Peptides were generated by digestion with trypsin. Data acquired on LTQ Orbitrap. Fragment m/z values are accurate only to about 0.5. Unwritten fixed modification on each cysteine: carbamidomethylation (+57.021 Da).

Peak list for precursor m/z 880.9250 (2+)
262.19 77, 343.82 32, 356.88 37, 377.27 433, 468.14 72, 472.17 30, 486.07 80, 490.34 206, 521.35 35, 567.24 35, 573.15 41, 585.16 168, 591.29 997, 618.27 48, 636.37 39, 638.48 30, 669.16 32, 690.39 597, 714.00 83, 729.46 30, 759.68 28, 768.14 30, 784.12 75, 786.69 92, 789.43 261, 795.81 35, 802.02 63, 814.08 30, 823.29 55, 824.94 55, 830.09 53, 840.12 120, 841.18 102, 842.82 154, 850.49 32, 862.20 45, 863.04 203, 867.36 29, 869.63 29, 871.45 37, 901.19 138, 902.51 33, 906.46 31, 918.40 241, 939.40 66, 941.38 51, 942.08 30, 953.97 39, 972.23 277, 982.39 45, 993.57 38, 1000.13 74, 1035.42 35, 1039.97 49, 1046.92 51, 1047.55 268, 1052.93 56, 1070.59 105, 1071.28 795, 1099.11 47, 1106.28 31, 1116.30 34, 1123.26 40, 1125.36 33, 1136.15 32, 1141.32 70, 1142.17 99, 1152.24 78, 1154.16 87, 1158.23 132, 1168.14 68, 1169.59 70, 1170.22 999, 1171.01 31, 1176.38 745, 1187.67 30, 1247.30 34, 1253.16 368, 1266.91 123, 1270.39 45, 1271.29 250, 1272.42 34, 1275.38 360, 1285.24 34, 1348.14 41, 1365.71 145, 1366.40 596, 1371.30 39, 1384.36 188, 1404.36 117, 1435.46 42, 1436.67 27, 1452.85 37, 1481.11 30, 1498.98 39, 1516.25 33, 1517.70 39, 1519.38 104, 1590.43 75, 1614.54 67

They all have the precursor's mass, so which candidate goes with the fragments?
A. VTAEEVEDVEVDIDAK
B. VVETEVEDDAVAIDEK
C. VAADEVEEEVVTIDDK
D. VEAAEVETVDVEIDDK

It's C: VAADEVEEEVVTIDDK. How many b and y ions does each candidate match? 4 for A, 3 for B, 25 for C and 7 for D.

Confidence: 0.99
Fragment annotation: 1170.22 b11, 591.29 y5, 1071.28 b10, 1176.38 y10, 690.39 y6, 1366.40 b13-H2O, 377.27 y3, 1275.38 y11, 972.23 b9, 1047.55 y9, 789.43 y7, 1271.29 b12, 918.40 y8, 490.34 y4, 1384.36 b13, 585.16 b6, 901.19 y8-NH3, 1404.36 y12, 1519.38 y13, 786.69 y14-H2O++, 714.00 b7, 486.07 b5, 468.14 b5-H2O, 1614.54 b15, 573.15 y5-H2O, 567.24 b6-H2O, 1272.42 b12 13C, 472.17 y4-H2O